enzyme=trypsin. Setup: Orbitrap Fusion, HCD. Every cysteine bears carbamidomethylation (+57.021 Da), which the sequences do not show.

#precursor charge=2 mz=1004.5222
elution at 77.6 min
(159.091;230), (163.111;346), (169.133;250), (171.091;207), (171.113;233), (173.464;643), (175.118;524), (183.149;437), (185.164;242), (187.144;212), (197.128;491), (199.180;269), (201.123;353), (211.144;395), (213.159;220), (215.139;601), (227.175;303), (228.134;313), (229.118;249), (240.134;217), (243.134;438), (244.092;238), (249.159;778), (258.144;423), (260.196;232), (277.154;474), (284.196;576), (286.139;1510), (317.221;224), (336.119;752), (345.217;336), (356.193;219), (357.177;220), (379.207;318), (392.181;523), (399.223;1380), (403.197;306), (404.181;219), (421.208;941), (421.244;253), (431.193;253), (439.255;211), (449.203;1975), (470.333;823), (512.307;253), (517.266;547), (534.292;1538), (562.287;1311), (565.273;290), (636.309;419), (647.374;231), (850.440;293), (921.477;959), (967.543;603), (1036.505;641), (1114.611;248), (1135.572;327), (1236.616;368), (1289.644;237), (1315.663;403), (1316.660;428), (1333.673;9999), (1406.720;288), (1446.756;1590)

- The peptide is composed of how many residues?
  Residues: 19.

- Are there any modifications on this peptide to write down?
  Nope.

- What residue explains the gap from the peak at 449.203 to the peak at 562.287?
  The step is 113.084; leucine or isoleucine (L/I) has residue mass 113.084 and matches it.

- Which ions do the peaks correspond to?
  [(175.118, "y1 +R"), (379.207, "y3 +FG"), (565.273, "y5 +GE"), (636.309, "y6 +A"), (850.440, "y8 +TI"), (921.477, "y9 +A"), (1036.505, "y10 +D"), (1135.572, "y11 +V"), (1236.616, "y12 +T"), (1333.673, "y13 +P"), (1446.756, "y14 +I"), (277.154, "b2 +IY"), (392.181, "b3 +D"), (449.203, "b4 +G"), (562.287, "b5 +I"), (1315.663, "y13-H2O"), (431.193, "b4-H2O"), (249.159, "a2"), (421.208, "a4"), (534.292, "a5"), (171.113, "int(GI)"), (183.149, "int(IP-CO)"), (187.144, "int(TI-CO)"), (197.128, "int(TI-H2O)"), (199.180, "int(II-CO)"), (201.123, "int(TV)"), (211.144, "int(IP)"), (215.139, "int(TI)"), (227.175, "int(II)"), (284.196, "int(GII)"), (286.139, "int(DGI)"), (336.119, "int(YDG)"), (399.223, "int(DGII)"), (1316.660, "y13-H2O isotope")]

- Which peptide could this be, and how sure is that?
  * IYDGIIPTVDATIAGEFGR	0.99

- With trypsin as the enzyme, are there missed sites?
  Missed sites: 0.